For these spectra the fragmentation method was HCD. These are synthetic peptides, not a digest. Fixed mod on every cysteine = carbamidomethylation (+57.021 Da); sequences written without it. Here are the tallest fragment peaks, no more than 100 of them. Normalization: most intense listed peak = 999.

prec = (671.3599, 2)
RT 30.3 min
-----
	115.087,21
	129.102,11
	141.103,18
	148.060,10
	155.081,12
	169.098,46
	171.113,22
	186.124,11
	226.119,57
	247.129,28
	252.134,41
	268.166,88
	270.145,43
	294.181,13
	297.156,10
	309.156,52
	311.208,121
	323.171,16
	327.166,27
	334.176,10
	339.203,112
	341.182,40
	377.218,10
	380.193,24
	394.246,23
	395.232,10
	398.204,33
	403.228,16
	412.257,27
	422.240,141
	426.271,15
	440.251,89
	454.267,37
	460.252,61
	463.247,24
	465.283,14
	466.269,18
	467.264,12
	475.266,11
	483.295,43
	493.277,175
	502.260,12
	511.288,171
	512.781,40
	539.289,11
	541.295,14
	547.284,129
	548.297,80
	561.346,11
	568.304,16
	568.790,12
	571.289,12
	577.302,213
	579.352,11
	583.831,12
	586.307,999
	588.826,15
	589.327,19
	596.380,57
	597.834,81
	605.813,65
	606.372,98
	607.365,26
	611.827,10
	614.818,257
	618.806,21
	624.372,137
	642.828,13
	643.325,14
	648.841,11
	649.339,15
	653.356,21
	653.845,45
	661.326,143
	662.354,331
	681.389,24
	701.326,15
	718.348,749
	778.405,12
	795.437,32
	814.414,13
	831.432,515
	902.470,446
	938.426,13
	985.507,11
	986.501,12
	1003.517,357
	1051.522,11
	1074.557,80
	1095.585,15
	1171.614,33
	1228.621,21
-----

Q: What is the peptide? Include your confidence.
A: LGPATALGNSGRVE 0.99

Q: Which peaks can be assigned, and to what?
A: int(PA-CO) = 141.10, y1 = 148.06, int(GP) = 155.08, int(PA) = 169.10, b2 = 171.11, int(GPA) = 226.12, y2 = 247.13, int(PAT-H2O) = 252.13, b3 = 268.17, int(PAT) = 270.15, a4 = 311.21, int(GPAT) = 327.17, b4 = 339.20, int(PATA) = 341.18, y3 = 403.23, a5 = 412.26, b5-H2O = 422.24, b5 = 440.25, int(PATAL) = 454.27, y4 = 460.25, a6 = 483.30, b6-H2O = 493.28, y10++ = 502.26, b6 = 511.29, b12-H2O++ = 539.29, y5 = 547.28, b12++ = 548.30, y12-H2O++ = 577.30, y12++ = 586.31, b13-H2O++ = 588.83, b13-H2O++ M+1 = 589.33, a7 = 596.38, b13++ = 597.83, y13-H2O++ = 605.81, y13++ = 614.82, b7 = 624.37, y6 = 661.33, precursor-H2O++ = 662.35, b8 = 681.39, y7-NH3 = 701.33, y7 = 718.35, b9-NH3 = 778.41, b9 = 795.44, y8-NH3 = 814.41, y8 = 831.43, y9 = 902.47, y10-H2O = 985.51, y10 = 1003.52, y11 = 1074.56, b12 = 1095.59, y12 = 1171.61, y13 = 1228.62

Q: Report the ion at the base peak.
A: The ion y12++ gives the peak at m/z 586.307; it corresponds to the last 12 residues (PATALGNSGRVE), charge 2+.